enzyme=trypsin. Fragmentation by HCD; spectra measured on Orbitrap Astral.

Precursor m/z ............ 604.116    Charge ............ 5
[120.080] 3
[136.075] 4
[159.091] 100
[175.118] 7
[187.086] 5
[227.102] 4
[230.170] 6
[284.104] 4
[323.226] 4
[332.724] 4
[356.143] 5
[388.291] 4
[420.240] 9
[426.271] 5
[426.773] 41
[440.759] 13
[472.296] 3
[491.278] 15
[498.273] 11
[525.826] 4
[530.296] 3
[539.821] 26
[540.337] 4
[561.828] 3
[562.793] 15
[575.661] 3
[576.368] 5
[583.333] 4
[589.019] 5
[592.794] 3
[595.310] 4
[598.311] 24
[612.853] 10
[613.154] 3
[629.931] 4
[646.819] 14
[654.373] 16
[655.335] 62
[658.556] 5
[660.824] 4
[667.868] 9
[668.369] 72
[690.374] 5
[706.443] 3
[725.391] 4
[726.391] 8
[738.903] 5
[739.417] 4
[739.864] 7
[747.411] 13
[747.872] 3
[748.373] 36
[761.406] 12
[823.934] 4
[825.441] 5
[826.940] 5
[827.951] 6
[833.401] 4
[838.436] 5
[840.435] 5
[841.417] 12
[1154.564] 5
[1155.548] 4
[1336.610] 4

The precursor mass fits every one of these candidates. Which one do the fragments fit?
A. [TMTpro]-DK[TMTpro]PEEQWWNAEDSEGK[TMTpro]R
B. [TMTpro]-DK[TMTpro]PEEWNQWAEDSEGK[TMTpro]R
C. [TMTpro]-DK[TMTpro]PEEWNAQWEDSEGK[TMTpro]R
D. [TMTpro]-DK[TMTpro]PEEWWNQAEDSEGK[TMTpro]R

A

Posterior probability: 0.99
Fragment assignments: 175.118 is y1 | 332.724 is y3^2 | 440.759 is y5^2 | 498.273 is y6^2 | 562.793 is y7^2 | 598.311 is y8^2 | 655.335 is y9^2 | 748.373 is y10^2 | 841.417 is y11^2 | 420.240 is b1 | 426.773 is b2^2 | 539.821 is b4^2 | 668.369 is b6^2 | 761.406 is b7^2 | 646.819 is y9-NH3^2 | 739.864 is y10-NH3^2 | 227.102 is internal PE | 356.143 is internal PEE | 159.091 is imm. W